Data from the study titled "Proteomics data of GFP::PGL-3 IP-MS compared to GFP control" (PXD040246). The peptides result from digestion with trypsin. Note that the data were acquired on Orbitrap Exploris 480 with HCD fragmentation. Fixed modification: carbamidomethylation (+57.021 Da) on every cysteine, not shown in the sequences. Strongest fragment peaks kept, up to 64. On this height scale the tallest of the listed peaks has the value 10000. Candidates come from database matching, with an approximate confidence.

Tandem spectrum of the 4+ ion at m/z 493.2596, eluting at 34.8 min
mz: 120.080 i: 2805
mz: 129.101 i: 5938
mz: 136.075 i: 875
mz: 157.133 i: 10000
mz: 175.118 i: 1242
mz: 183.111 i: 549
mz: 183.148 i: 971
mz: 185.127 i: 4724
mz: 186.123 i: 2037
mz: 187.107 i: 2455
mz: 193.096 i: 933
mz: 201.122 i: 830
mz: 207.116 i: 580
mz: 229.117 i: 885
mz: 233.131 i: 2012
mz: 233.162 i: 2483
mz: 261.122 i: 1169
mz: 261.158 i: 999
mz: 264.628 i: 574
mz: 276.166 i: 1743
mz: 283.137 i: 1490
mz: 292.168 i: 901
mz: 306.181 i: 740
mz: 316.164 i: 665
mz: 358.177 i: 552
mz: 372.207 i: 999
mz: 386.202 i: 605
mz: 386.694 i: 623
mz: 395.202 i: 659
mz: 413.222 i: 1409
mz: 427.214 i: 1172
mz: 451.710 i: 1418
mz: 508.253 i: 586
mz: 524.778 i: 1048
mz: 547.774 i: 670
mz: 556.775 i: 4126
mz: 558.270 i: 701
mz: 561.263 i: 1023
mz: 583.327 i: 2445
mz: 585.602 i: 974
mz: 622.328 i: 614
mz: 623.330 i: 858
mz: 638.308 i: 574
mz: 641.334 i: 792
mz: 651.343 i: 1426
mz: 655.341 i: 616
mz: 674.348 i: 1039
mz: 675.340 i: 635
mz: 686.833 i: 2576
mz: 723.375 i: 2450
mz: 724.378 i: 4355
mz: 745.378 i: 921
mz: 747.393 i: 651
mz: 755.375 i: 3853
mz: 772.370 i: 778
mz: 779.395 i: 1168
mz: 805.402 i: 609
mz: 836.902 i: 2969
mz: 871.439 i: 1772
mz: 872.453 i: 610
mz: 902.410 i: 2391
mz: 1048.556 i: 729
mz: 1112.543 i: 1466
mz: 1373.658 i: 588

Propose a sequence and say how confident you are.
LALDGKPYPLM(ox)GDGLHTR (almost certain)

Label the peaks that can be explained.
y1 (175.12), y2 (276.17), y3 (413.22), y3^2 (207.12), y5 (583.33), y5^2 (292.17), y7 (755.38), y8 (902.41), y8^2 (451.71), y9^2 (508.25), y10 (1112.54), y10^2 (556.78), y11^2 (638.31), y12^2 (686.83), y15^2 (836.90), y15^3 (558.27), b2 (185.13), b15^2 (779.40), y10-CH4SO^2 (524.78), y10-H2O^2 (547.77), a2 (157.13), internal-GK (186.12), internal-LD-CO (201.12), internal-LD (229.12), internal-PY (261.12), internal-PYP (358.18), imm(Y) (136.08)